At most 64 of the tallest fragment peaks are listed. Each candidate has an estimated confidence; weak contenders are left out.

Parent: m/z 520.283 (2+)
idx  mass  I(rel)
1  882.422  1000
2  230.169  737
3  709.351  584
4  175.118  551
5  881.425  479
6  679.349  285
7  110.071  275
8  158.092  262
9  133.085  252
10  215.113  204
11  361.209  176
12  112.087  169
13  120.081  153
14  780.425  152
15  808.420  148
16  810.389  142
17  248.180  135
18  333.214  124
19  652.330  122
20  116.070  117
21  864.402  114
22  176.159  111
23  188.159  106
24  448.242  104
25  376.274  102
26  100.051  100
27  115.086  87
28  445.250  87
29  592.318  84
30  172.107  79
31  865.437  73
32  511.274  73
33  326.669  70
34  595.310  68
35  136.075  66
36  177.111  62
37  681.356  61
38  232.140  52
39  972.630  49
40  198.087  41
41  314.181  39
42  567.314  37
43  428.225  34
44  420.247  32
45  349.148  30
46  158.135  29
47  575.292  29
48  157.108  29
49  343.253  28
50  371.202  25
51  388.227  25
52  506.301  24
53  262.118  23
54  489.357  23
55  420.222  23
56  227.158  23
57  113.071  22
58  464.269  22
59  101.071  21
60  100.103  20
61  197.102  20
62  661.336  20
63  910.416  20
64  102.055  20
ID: [TMT6plex]-MSFGGVGR
Assignment confidence: very high, 99%
Mods: a TMT 6/10/11-plex tag on the N-terminus | Molecular formula: C42[13C]4H75N12[15N]O12S | Monoisotopic mass: 1038.5483 Da | Share of listed intensity explained: 56% | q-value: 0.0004 | Protein match: Carbohydrate kinase PfkB domain-containing protein (NEMVEDRAFT_v1g192278, A7SQ37) | Taxon: Nematostella vectensis | Observed mass: 1038.551 Da | Residues whose order the peaks leave open: none
Peak assignments: 175.118 y1, 232.140 y2, 388.227 y4, 445.250 y5, 592.318 y6, 679.349 y7, 361.209 b1, 448.242 b2, 595.310 b3, 652.330 b4, 709.351 b5, 808.420 b6, 865.437 b7, 157.108 y1-H2O, 158.092 y1-NH3, 215.113 y2-NH3, 314.181 y3-NH3, 371.202 y4-NH3, 428.225 y5-NH3, 575.292 y6-NH3, 661.336 y7-H2O, 333.214 a1, 420.247 a2, 567.314 a3, 681.356 a5, 780.425 a6, 511.274 prec-H2O^2+, 262.118 internal FGG, 349.148 internal SFGG, 112.087 imm(R-NH3), 120.081 imm(F), 230.169 intact tag

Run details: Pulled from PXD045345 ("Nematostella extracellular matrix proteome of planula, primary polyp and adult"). Organism(s): Nematostella vectensis. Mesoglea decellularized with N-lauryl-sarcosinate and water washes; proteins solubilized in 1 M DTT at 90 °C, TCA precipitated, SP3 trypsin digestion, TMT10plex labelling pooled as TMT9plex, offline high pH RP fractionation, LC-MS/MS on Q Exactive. Sample conditions: material: decellularized mesoglea (extracellular matrix). The protease used was trypsin. Recorded on Q Exactive.